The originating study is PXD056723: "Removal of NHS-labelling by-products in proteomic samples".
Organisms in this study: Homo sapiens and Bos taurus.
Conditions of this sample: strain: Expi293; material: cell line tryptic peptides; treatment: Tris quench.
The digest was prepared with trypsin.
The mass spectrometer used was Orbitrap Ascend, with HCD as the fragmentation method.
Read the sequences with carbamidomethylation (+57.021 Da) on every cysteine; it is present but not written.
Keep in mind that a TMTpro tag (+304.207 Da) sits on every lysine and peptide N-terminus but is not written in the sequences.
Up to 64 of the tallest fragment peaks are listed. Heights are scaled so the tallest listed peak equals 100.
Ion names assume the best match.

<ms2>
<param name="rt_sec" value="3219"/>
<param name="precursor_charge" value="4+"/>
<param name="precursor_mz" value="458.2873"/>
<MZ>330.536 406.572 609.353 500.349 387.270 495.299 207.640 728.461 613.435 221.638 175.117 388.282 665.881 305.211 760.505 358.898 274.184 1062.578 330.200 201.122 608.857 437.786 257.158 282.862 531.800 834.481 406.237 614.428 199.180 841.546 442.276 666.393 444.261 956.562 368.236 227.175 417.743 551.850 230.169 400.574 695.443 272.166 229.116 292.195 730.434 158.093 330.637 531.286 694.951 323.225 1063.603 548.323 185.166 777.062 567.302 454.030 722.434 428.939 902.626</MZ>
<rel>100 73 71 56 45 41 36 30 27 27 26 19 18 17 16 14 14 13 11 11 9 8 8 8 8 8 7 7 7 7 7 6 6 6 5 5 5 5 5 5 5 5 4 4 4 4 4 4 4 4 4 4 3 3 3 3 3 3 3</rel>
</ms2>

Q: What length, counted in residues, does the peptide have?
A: The peptide is 10 residues long.

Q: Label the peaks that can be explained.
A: y(1) +R 175.117, y(2) +V 274.184, y(3) +I 387.270, y(4) +L 500.349, y(5) +I 613.435, y(6) +D 728.461, y(7) +I 841.546, y(8) +D 956.562, y(9)++ +K 694.951, b(1) +H 442.276, b(1)++ 221.638, b(2)++ +K 437.786, b(2)+++ 292.195, b(3)++ +D 495.299, b(3)+++ 330.536, b(4)++ +I 551.850, b(4)+++ 368.236, b(5)++ +D 609.353, b(5)+++ 406.572, b(6)+++ +I 444.261, b(7)++ +L 722.434, y(1)-NH3 158.093, y(2)-NH3 257.158, parent-NH3++++ 454.030, internal IL-CO 199.180, internal DI-CO 201.122, internal IL 227.175, internal DI 229.116, cleaved tag 305.211

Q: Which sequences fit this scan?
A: HKDIDILIVR
Conf.: 0.99
Alternative assignments: n/a

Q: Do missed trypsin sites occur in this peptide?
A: Yes; the enzyme missed 1, after K2.

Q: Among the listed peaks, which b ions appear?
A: b1, b2, b3, b4, b5, b6 and b7.